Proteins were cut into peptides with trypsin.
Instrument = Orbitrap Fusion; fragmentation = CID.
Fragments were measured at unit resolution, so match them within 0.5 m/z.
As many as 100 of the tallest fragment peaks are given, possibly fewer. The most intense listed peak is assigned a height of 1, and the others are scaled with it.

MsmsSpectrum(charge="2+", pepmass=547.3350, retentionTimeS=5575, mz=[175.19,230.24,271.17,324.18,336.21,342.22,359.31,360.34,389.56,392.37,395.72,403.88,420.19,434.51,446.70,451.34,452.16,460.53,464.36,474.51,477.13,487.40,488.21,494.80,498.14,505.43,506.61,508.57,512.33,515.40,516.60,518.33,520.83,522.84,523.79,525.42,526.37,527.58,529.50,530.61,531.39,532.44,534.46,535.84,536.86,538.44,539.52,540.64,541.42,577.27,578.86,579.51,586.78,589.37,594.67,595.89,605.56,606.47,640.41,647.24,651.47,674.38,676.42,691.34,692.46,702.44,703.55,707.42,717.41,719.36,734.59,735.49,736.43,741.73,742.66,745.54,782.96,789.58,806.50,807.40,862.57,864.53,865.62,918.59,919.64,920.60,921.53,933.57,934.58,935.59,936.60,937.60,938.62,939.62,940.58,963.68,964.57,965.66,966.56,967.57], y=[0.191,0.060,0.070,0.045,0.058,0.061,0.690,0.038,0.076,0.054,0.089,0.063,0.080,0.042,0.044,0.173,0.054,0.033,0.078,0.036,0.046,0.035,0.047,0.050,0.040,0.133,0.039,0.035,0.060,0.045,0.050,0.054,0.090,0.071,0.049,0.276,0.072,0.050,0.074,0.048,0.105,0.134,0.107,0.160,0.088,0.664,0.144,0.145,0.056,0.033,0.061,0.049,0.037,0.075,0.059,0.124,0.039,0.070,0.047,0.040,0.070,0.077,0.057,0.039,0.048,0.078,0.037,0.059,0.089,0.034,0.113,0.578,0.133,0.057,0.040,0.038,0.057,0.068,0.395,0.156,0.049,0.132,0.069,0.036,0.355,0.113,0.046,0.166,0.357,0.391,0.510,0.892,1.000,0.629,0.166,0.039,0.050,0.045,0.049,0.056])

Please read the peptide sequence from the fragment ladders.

The precursor has m/z 547.3350 and charge 2+, which gives a neutral mass of 1092.655 Da.

Reading the y ions from the C-terminus, with water plus a proton (19.018) as the start:
y1 175.19: +156.17 = R
y3 359.31: +184.12 = a gap that fits A + L/I, or P + S (order open)
y5 589.37: +230.06 = a gap that fits D + D, or E + T, or M + V (order open)
y6 702.44: +113.07 = L/I
From the last y ion to the whole peptide (MH+): 391.22 = S with the terminal +304.21

b series, read from the N-terminus, beginning at a proton (1.007):
b1 392.37: +391.36 = S with the terminal +304.21
b2 505.43: +113.06 = L/I
b3 606.47: +101.04 = T
b4 735.49: +129.02 = E
b5 806.50: +71.01 = A
b6 919.64: +113.14 = L/I
From the last b ion to the whole peptide (MH+, less water): 156.01 = R

The assignment is (+304.21)-SITEALR, and calculation gives its mass as 1092.646 Da. These steps cannot tell L from I.

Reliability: very high, 98%
Ions assigned:
175.19 → y1+
359.31 → y3+
360.34 → y3+ isotope
392.37 → b1+
487.40 → b2-H2O+
505.43 → b2+
506.61 → b2+ isotope
538.44 → prec-H2O++
589.37 → y5+
606.47 → b3+
702.44 → y6+
703.55 → y6+ isotope
717.41 → b4-H2O+
735.49 → b4+
736.43 → b4+ isotope
806.50 → b5+
807.40 → b5+ isotope
919.64 → b6+
920.60 → b6+ isotope